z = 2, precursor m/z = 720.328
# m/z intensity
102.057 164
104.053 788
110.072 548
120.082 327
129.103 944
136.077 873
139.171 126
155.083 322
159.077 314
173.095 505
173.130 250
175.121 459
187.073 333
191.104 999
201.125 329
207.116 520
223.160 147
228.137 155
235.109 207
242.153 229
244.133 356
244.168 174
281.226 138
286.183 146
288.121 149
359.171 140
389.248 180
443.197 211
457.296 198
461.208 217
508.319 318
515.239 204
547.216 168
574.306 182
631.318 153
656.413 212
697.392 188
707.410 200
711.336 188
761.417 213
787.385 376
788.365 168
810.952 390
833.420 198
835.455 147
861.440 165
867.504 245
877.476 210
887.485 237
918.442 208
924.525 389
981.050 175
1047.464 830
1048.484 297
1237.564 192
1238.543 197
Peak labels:
102.057 E immonium
104.053 M immonium
159.077 a2+
173.095 y2-H2O+
187.073 b2+
191.104 y2+
244.133 y3-H2O+
288.121 b3+
515.239 b9-H2O++
787.385 b7+
1047.464 b9+
Candidate: DATEEKIMEMATA
Est. probability: 0.90
Runners-up: none
Modified residues: none
Explained intensity: 30%
Protein's organism: Acididesulfobacillus acetoxydans
Residues whose order the peaks leave open: D1-A2, E4-I7, M8-E9, M10-A11, T12-A13

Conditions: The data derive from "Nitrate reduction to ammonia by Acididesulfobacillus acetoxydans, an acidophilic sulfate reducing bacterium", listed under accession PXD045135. The sample was taken from Acididesulfobacillus acetoxydans. Sample details: strain: DSM 29876; material: cells; medium: anoxic basal medium with glycerol and yeast extract; time: mid-exponential phase; treatment: nitrate as electron acceptor (20 mM nitrate). Proteins were subjected to digestion with trypsin. Instrument used: Orbitrap Exploris 480. Fragmentation used: HCD.